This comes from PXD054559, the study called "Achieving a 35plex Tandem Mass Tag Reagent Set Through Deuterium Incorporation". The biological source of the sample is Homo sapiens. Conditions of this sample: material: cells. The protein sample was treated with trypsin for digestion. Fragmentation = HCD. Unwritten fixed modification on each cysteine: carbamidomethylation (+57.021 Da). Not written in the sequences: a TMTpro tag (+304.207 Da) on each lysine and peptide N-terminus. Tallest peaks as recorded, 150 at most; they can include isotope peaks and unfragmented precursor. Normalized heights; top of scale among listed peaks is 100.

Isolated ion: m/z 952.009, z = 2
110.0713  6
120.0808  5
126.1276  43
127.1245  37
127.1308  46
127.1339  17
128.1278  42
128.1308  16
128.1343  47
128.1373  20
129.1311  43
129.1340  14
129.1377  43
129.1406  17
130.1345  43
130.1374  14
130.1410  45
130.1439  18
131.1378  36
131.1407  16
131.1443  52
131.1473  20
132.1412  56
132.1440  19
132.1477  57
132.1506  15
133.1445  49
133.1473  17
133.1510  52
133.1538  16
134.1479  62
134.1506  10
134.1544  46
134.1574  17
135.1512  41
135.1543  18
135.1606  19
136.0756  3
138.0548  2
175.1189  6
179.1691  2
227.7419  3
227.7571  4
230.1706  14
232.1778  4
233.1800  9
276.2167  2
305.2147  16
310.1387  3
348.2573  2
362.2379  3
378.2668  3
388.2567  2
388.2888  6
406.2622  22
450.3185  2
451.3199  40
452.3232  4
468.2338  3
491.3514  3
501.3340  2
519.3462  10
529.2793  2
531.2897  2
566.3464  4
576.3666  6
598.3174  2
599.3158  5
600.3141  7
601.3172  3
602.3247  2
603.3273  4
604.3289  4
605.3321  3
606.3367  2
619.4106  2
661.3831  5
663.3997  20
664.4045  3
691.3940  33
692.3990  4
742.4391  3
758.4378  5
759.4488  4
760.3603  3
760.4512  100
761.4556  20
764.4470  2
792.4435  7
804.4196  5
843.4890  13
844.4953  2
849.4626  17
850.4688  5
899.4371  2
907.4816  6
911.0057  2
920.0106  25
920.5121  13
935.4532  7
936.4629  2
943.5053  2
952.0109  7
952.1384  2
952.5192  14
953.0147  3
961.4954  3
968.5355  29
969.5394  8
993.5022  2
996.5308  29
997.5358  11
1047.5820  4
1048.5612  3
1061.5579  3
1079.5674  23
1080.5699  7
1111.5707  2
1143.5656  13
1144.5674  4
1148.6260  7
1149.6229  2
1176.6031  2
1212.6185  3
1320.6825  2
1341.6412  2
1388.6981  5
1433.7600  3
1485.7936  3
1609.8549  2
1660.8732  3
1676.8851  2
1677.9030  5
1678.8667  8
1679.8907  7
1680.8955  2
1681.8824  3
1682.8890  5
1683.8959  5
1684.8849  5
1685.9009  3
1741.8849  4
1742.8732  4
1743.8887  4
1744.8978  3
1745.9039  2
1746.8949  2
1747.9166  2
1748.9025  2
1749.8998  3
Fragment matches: F immonium at 120.0808, reporter ion at 126.1276, reporter ion at 127.1245, reporter ion at 127.1308, reporter ion at 127.1339, reporter ion at 128.1278, reporter ion at 128.1308, reporter ion at 128.1343, reporter ion at 128.1373, reporter ion at 129.1311, reporter ion at 129.1340, reporter ion at 129.1377, reporter ion at 129.1406, reporter ion at 130.1345, reporter ion at 130.1374, reporter ion at 130.1410, reporter ion at 130.1439, reporter ion at 131.1378, reporter ion at 131.1407, reporter ion at 131.1443, reporter ion at 131.1473, reporter ion at 132.1412, reporter ion at 132.1440, reporter ion at 132.1477, reporter ion at 132.1506, reporter ion at 133.1445, reporter ion at 133.1473, reporter ion at 133.1510, reporter ion at 133.1538, reporter ion at 134.1479, reporter ion at 134.1506, reporter ion at 134.1544, reporter ion at 134.1574, reporter ion at 135.1512, reporter ion at 135.1543, reporter ion at 135.1606, cleaved tag at 305.2147, int(PPD) at 310.1387, a1 at 378.2668, b1 at 406.2622, y1 at 451.3199, y1 iso1 at 452.3232, a2 at 491.3514, b2-H2O at 501.3340, b2 at 519.3462, y2 at 566.3464, b3 at 576.3666, y3 at 663.3997, y3 iso1 at 664.4045, b4 at 691.3940, b4 iso1 at 692.3990, y4-H2O at 742.4391, y4 at 760.4512, y4 iso1 at 761.4556, a5 at 764.4470, b5 at 792.4435, y5-CH4SO at 843.4890, y5-CH4SO iso1 at 844.4953, b6 at 849.4626, b6 iso1 at 850.4688, y5 at 907.4816, prec-CH4SO²⁺ at 920.0106, prec-CH4SO²⁺ iso1 at 920.5121, prec²⁺ at 952.0109, prec²⁺ iso1 at 952.5192, prec²⁺ iso2 at 953.0147, a7 at 968.5355, a7 iso1 at 969.5394, b7 at 996.5308, b7 iso1 at 997.5358, y7-CH4SO at 1047.5820, b8-CH4SO at 1079.5674, b8-CH4SO iso1 at 1080.5699, y7 at 1111.5707, b8 at 1143.5656, b8 iso1 at 1144.5674, y8-CH4SO at 1148.6260, y8-CH4SO iso1 at 1149.6229, y8 at 1212.6185, y10-CH4SO at 1320.6825, b11-CH4SO at 1388.6981, y11-CH4SO at 1433.7600
Peptide: TLGDTGFM[+15.9949]PPDK
Conf.: high, 99%
Modifications: oxidation on M8
Cleavages seen: 11 of 11
Source protein: Serine/threonine-protein phosphatase PGAM5, mitochondrial (PGAM5, Q96HS1)
Residues: 274-285
Organism: Homo sapiens
Measured neutral mass: 1902.003 Da
Residues whose order the peaks leave open: none